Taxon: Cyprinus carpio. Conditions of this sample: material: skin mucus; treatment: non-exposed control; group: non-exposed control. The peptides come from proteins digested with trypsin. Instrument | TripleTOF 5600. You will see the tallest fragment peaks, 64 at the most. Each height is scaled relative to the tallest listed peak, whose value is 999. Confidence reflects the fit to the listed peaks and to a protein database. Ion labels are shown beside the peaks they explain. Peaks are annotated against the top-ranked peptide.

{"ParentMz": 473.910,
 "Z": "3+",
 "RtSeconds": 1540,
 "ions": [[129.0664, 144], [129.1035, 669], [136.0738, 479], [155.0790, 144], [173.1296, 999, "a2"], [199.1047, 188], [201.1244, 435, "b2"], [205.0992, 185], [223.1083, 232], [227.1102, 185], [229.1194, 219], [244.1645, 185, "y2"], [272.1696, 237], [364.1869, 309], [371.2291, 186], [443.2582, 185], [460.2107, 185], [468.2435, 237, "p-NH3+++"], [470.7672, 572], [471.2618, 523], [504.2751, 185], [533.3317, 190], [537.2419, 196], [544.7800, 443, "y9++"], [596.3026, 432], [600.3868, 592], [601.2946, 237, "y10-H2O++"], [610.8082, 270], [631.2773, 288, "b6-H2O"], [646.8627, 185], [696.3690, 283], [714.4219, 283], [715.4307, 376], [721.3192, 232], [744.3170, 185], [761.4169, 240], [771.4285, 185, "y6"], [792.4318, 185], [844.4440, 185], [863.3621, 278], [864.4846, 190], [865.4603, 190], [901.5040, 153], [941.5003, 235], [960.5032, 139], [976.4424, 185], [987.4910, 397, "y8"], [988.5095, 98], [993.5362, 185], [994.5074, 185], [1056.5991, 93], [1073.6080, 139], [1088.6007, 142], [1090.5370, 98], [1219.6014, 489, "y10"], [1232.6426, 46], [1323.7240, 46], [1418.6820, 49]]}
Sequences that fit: {"SLMTSEEERIPK": "90%"}
Mods: none; Formula: C59H102N16O22S; Matched intensity: 26%; Residues whose order the peaks leave open: S1-L2, S5-E6, E7-I10, P11-K12